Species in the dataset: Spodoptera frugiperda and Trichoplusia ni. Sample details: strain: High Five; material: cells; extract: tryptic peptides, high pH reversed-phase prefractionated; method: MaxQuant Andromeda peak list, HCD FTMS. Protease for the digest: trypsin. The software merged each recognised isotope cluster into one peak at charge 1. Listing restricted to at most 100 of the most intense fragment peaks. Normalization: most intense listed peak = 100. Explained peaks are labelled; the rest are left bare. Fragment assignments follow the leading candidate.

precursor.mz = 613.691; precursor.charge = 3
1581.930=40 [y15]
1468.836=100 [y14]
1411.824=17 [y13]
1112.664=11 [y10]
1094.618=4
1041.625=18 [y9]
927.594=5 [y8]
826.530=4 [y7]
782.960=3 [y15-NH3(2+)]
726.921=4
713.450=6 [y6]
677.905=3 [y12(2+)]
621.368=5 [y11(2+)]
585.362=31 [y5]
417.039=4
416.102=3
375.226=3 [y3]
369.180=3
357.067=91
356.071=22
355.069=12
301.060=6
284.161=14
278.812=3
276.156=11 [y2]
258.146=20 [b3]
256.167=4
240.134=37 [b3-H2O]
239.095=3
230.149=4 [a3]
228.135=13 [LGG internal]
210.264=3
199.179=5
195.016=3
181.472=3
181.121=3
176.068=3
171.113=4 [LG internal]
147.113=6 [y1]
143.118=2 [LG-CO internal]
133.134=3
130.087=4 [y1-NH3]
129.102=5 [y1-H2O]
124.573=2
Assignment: GSILGGLEANTLKPLVEK, 99%
Mods: none
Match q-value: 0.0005
Specificity: one end was not made by the enzyme
Order not shown by the fragments: G1-I3, P14-L15